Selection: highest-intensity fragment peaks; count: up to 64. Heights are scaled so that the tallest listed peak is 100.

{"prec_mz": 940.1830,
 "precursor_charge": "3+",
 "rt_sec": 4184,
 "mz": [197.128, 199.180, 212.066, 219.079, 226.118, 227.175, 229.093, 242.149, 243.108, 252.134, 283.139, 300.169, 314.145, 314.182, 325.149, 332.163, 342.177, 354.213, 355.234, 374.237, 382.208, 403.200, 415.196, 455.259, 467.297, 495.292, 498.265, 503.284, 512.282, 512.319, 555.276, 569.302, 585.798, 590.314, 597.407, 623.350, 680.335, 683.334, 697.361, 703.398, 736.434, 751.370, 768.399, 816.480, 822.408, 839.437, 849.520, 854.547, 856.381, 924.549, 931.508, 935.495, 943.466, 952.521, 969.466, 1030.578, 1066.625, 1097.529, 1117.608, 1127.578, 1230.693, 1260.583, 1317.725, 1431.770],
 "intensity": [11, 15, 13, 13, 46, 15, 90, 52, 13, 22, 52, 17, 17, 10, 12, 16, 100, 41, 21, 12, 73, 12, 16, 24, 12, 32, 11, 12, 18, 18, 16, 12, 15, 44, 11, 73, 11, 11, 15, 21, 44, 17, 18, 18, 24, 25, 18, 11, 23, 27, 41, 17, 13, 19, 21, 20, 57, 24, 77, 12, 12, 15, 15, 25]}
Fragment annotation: 924.549 -> y9; 229.093 -> b2; 342.177 -> b3; 455.259 -> b4; 569.302 -> b5; 697.361 -> b6; 768.399 -> b7; 839.437 -> b8; 952.521 -> b9; 212.066 -> b2-17; 325.149 -> b3-17; 680.335 -> b6-17; 751.370 -> b7-17; 822.408 -> b8-17; 935.495 -> b9-17; 314.182 -> a3; 283.139 -> internal PQG; 314.145 -> internal NQA; 332.163 -> internal IAM(ox); 355.234 -> internal LQL; 382.208 -> internal VPQG; 403.200 -> internal AIAM(ox); 495.292 -> internal PQGVL; 623.350 -> internal PQGVLQ
Likeliest peptide: NNILNQAAIAM(ox)LAQANQVPQGVLQLLG
Posterior probability: 90%
Modifications: oxidation on M11 | Elemental formula: C122H208N36O38S | Monoisotopic mass: 2817.5171 Da | Precursor error: +3.6 ppm | Share of listed intensity explained: 45% | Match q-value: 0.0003

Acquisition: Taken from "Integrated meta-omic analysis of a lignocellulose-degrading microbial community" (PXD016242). Experimental condition: organism: SEM1b microbial consortium (Ruminiclostridium thermocellum, Coprothermobacter proteolyticus, Methanothermobacter thermautotrophicus and others); material: cells from culture; medium: spruce cellulose medium; time: 18 h. The protein sample was treated with trypsin for digestion. Acquisition details: instrument Q Exactive, fragmentation HCD.